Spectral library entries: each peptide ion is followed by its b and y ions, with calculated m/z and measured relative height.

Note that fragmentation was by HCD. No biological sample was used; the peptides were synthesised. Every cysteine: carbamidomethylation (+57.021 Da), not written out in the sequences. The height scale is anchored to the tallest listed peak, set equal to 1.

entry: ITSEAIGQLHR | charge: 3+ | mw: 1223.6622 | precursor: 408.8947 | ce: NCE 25
    (156.59 0.01) = y2++
    (175.12 0.14) = y1
    (213.13 0.01) = y3++
    (215.14 0.26) = b2
    (277.16 0.01) = y4++
    (305.67 0.07) = y5++
    (312.18 0.15) = y2
    (362.22 0.13) = y6++
    (397.74 0.24) = y7++
    (425.26 0.15) = y3
    (431.21 0.01) = b4
    (462.26 0.12) = y8++
    (502.25 0.05) = b5
    (505.77 0.63) = y9++
    (525.78 0.01) = b10++
    (553.32 0.10) = y4
    (556.30 0.59) = y10++
    (610.34 1.00) = y5
    (615.33 0.01) = b6
    (723.43 0.34) = y6
    (794.46 0.33) = y7
    (800.41 0.01) = b8
    (923.51 0.08) = y8
    (1010.54 0.01) = y9
$$$$

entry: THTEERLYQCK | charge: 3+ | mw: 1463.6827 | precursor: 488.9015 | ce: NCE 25
    (147.11 0.03) = y1
    (239.11 0.48) = b2
    (299.64 0.01) = y4++
    (307.14 0.04) = y2
    (340.16 0.03) = b3
    (356.18 0.01) = y5++
    (377.68 0.01) = b6++
    (434.23 0.04) = y6++
    (435.20 0.01) = y3
    (469.20 0.04) = b4
    (498.75 0.25) = y7++
    (515.75 0.02) = b8++
    (563.27 0.08) = y8++
    (579.78 0.04) = b9++
    (598.27 0.01) = y4
    (613.80 1.00) = y9++
    (659.80 0.03) = b10++
    (682.32 0.03) = y10++
    (711.35 0.01) = y5
    (867.43 0.01) = b7
    (867.45 0.01) = y6
    (996.49 0.01) = y7
    (1030.50 0.01) = b8
    (1158.55 0.01) = b9
$$$$

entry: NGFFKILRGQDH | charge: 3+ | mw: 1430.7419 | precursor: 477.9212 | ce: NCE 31
    (156.08 0.78) = y1
    (172.07 0.33) = b2
    (271.10 0.11) = y2
    (306.65 0.04) = y5++
    (319.14 0.26) = b3
    (363.19 0.14) = y6++
    (419.73 0.45) = y7++
    (456.18 0.10) = y4
    (483.78 0.50) = y8++
    (488.79 0.06) = b8++
    (557.31 1.00) = y9++
    (581.33 0.01) = b10++
    (612.28 0.06) = y5
    (630.85 0.35) = y10++
    (638.84 0.14) = b11++
    (659.36 0.53) = y11++
    (725.37 0.16) = y6
    (838.45 0.21) = y7
    (966.55 0.04) = y8
$$$$